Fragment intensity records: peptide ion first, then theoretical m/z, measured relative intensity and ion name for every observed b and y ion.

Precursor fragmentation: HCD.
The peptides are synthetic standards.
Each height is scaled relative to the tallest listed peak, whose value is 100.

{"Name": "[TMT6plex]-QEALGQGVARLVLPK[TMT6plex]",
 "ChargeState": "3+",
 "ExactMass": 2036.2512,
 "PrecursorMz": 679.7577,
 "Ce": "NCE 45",
 "msms": [[237.168, 4.00, "y2++"], [358.229, 31.01, "b1"], [376.276, 37.01, "y1"], [473.328, 100.00, "y2"], [487.271, 40.99, "b2"], [513.355, 1.00, "y7++"], [558.308, 45.00, "b3"], [586.413, 17.00, "y3"], [591.400, 1.00, "y9++"], [620.354, 13.00, "b10++"], [671.393, 33.01, "b4"], [676.896, 6.00, "b11++"], [683.940, 4.00, "y11++"], [685.481, 7.00, "y4"], [726.430, 7.00, "b12++"], [728.414, 17.00, "b5"], [740.482, 2.00, "y12++"], [776.001, 5.00, "y13++"], [782.972, 3.00, "b13++"], [798.565, 5.00, "y5"], [831.499, 2.00, "b14++"], [840.522, 6.00, "y14++"], [856.473, 16.00, "b6"], [913.494, 30.00, "b7"], [1012.562, 9.00, "b8"], [1025.703, 2.00, "y7"], [1083.600, 6.00, "b9"], [1181.793, 2.00, "y9"], [1366.873, 4.00, "y11"], [1451.853, 2.00, "b12"], [1479.957, 2.00, "y12"], [1550.994, 2.00, "y13"], [1680.037, 1.00, "y14"]]}

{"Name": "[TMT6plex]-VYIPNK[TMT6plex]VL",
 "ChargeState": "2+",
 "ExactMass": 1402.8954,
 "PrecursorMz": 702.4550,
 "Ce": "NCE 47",
 "msms": [[231.170, 13.00, "y2"], [329.239, 100.00, "b1"], [492.302, 93.02, "b2"], [587.373, 2.00, "b6++"], [588.428, 6.00, "y3"], [605.386, 21.00, "b3"], [702.471, 9.00, "y4"], [799.524, 27.00, "y5"], [816.482, 2.00, "b5"], [912.608, 1.00, "y6"]]}

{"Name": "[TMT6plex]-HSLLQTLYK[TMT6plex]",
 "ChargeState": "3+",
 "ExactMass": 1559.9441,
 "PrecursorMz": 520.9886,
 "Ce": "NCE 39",
 "msms": [[227.634, 9.00, "b2++"], [284.176, 21.00, "b3++"], [326.715, 7.00, "y3++"], [340.718, 14.00, "b4++"], [367.229, 18.01, "b1"], [376.276, 60.01, "y1"], [404.748, 15.00, "b5++"], [454.261, 40.99, "b2"], [455.271, 12.00, "b6++"], [539.339, 100.00, "y2"], [567.345, 58.01, "b3"], [652.423, 22.00, "y3"], [680.429, 32.01, "b4"], [753.471, 16.00, "y4"], [808.488, 6.00, "b5"], [881.529, 3.00, "y5"], [909.536, 1.00, "b6"]]}

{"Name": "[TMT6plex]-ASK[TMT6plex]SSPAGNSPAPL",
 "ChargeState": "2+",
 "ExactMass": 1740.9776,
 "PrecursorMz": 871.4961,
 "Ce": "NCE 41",
 "msms": [[229.155, 100.00, "y2"], [300.192, 4.00, "y3"], [301.207, 6.00, "b1"], [388.239, 3.00, "b2"], [397.245, 2.00, "y4"], [544.329, 12.00, "b7++"], [572.840, 15.00, "b8++"], [629.861, 50.98, "b9++"], [673.377, 33.01, "b10++"], [721.904, 3.00, "b11++"], [745.497, 8.00, "b3"], [757.422, 5.00, "b12++"], [832.529, 8.00, "b4"], [919.561, 10.00, "b5"], [1087.651, 3.00, "b7"], [1144.673, 3.00, "b8"], [1258.716, 7.00, "b9"], [1345.748, 2.00, "b10"]]}

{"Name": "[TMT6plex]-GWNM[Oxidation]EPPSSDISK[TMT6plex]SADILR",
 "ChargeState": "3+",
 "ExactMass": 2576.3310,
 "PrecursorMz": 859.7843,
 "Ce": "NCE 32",
 "msms": [[175.119, 40.99, "y1"], [287.192, 10.00, "b1"], [288.203, 7.00, "y2"], [401.287, 77.00, "y3"], [473.271, 11.00, "b2"], [516.314, 8.00, "y4"], [559.840, 9.00, "y8++"], [587.314, 15.00, "b3"], [616.382, 91.99, "y9++"], [673.896, 4.00, "y10++"], [674.383, 11.00, "y6"], [717.412, 4.00, "y11++"], [734.349, 5.00, "b4"], [809.454, 26.00, "y13++"], [857.980, 100.00, "y14++"], [863.392, 34.01, "b5"], [922.502, 5.00, "y15++"], [952.485, 6.00, "b13++"], [996.001, 5.00, "b14++"], [1053.041, 4.00, "y17++"], [1089.033, 18.99, "b16++"], [1118.673, 7.00, "y8"], [1145.575, 6.00, "b17++"], [1146.081, 7.00, "y18++"], [1202.117, 6.00, "b18++"], [1231.757, 4.00, "y9"], [1346.588, 5.00, "b10"]]}

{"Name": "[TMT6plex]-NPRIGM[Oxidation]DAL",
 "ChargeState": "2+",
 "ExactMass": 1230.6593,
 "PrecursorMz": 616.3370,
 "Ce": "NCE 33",
 "msms": [[132.102, 5.80, "y1"], [203.139, 7.24, "y2"], [318.166, 2.90, "y3"], [344.213, 43.48, "b1"], [355.729, 2.90, "b4++"], [384.240, 2.90, "b5++"], [457.758, 2.90, "b6++"], [515.271, 100.00, "b7++"], [550.790, 15.94, "b8++"], [597.367, 2.90, "b3"], [888.461, 11.60, "y8"]]}

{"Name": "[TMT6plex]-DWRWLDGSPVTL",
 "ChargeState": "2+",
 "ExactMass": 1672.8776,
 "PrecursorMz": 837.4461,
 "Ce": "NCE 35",
 "msms": [[132.102, 5.00, "y1"], [233.150, 36.01, "y2"], [345.197, 34.01, "b1"], [429.271, 11.00, "y4"], [531.276, 3.00, "b2"], [551.288, 100.00, "b6++"], [579.798, 11.00, "b7++"], [623.314, 41.99, "b8++"], [671.841, 40.99, "b9++"], [687.378, 5.00, "b3"], [721.375, 48.00, "b10++"], [771.899, 21.00, "b11++"], [1101.568, 15.00, "b6"], [1245.621, 11.00, "b8"], [1329.695, 10.00, "y11"]]}

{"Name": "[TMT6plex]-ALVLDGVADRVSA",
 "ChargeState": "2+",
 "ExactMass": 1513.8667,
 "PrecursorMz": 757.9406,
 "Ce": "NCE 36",
 "msms": [[177.087, 7.00, "y2"], [276.155, 2.00, "y3"], [301.207, 66.02, "b1"], [414.291, 64.99, "b2"], [432.257, 62.01, "y4"], [513.360, 52.00, "b3"], [547.283, 4.00, "y5"], [618.321, 5.00, "y6"], [620.367, 23.00, "b10++"], [626.444, 17.00, "b4"], [669.901, 4.00, "b11++"], [713.417, 7.00, "b12++"], [717.389, 2.00, "y7"], [741.471, 60.01, "b5"], [774.410, 100.00, "y8"], [798.492, 21.00, "b6"], [889.437, 9.00, "y9"], [897.561, 14.00, "b7"], [968.598, 4.00, "b8"], [1002.521, 15.00, "y10"], [1083.625, 10.00, "b9"], [1101.590, 13.00, "y11"], [1214.674, 12.00, "y12"]]}

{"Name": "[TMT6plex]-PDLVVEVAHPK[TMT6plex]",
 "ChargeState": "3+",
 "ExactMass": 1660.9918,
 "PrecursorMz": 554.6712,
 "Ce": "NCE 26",
 "msms": [[305.697, 2.00, "y3++"], [376.276, 1.00, "y1"], [390.750, 2.00, "y5++"], [442.250, 1.00, "b2"], [473.328, 12.00, "y2"], [554.340, 100.00, "y8++"], [555.334, 73.00, "b3"], [595.343, 5.00, "b9++"], [610.387, 1.00, "y3"], [882.513, 2.00, "b6"], [981.582, 1.00, "b7"], [1052.619, 4.00, "b8"]]}

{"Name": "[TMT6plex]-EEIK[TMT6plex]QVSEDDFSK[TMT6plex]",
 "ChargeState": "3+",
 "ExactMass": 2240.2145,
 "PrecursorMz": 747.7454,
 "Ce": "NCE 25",
 "msms": [[359.213, 10.00, "b1"], [376.276, 9.00, "y1"], [463.308, 15.00, "y2"], [479.802, 17.00, "b4++"], [488.255, 11.00, "b2"], [543.832, 26.00, "b5++"], [593.366, 49.00, "b6++"], [610.376, 41.99, "y3"], [636.882, 22.00, "b7++"], [701.403, 26.00, "b8++"], [725.403, 35.01, "y4"], [758.917, 72.02, "b9++"], [816.430, 100.00, "b10++"], [820.948, 10.00, "y10++"], [840.430, 16.00, "y5"], [877.490, 18.99, "y11++"], [889.964, 15.00, "b11++"], [933.480, 7.00, "b12++"], [942.012, 18.01, "y12++"], [1056.505, 30.00, "y7"], [1155.573, 10.00, "y8"]]}

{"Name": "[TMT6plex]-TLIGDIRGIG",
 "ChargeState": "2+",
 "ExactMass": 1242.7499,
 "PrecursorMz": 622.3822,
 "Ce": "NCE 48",
 "msms": [[189.123, 3.00, "y2"], [246.145, 2.00, "y3"], [331.218, 45.00, "b1"], [344.193, 1.00, "y7++"], [402.246, 13.00, "y4"], [444.302, 43.99, "b2"], [499.813, 2.00, "b7++"], [515.330, 100.00, "y5"], [557.386, 14.00, "b3"], [614.407, 10.00, "b4"], [630.357, 2.00, "y6"], [687.378, 3.00, "y7"], [729.434, 49.00, "b5"], [800.462, 4.00, "y8"], [842.518, 3.00, "b6"], [913.547, 2.00, "y9"]]}

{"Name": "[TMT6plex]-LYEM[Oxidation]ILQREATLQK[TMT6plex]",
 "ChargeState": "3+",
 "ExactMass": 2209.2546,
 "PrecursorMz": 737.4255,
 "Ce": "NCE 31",
 "msms": [[343.254, 100.00, "b1"], [376.276, 100.00, "y1"], [504.334, 75.00, "y2"], [506.318, 25.00, "b2"], [537.827, 12.50, "y7++"], [601.856, 25.00, "y8++"], [617.418, 50.00, "y3"], [635.360, 50.00, "b3"], [646.865, 25.00, "b8++"], [658.398, 37.50, "y9++"], [711.387, 25.00, "b9++"], [782.396, 25.00, "b4"], [788.458, 25.00, "y11++"], [789.503, 50.00, "y5"], [852.979, 25.00, "y12++"], [853.971, 25.00, "b12++"], [895.480, 50.00, "b5"], [918.000, 25.00, "b13++"], [918.546, 62.50, "y6"], [934.511, 50.00, "y13++"], [1008.564, 25.00, "b6"]]}